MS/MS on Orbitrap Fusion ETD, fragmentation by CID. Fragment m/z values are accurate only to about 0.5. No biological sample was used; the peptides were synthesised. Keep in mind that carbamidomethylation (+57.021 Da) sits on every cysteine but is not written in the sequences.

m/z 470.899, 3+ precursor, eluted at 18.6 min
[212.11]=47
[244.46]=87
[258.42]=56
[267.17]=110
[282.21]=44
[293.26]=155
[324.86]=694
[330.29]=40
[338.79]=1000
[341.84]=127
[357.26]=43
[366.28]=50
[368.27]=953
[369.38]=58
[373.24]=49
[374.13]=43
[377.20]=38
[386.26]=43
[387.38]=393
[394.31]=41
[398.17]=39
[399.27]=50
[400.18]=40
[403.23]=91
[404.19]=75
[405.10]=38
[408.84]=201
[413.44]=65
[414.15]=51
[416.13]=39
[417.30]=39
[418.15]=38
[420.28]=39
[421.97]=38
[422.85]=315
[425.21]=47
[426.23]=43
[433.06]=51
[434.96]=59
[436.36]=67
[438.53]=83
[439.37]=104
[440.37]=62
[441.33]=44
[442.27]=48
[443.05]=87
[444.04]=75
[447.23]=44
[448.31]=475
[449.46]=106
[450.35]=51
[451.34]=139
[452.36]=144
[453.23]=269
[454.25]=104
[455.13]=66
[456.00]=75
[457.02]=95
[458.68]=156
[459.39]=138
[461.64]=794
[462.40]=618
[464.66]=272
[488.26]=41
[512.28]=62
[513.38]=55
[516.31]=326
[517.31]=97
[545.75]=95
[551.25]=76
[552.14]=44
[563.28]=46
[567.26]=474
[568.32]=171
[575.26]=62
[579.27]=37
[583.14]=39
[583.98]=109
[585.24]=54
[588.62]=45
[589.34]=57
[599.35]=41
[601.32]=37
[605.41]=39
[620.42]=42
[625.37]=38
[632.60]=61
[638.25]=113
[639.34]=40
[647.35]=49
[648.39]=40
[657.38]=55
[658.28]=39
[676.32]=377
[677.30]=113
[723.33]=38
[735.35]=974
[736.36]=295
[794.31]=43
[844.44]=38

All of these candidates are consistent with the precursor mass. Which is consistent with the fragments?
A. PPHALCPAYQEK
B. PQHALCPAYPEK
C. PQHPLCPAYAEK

A, sequence PPHALCPAYQEK.

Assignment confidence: 99%
Annotation: b6(2+) (338.79) | y6(2+) (368.27) | b7(2+) (387.38) | b4 (403.23) | b8(2+) (422.85) | y7-18(2+) (439.37) | y7(2+) (448.31) | b5 (516.31) | b5+i (517.31) | y4 (567.26) | y5 (638.25) | y5+i (639.34) | b6 (676.32) | b6+i (677.30) | y6 (735.35) | y6+i (736.36) | b8 (844.44)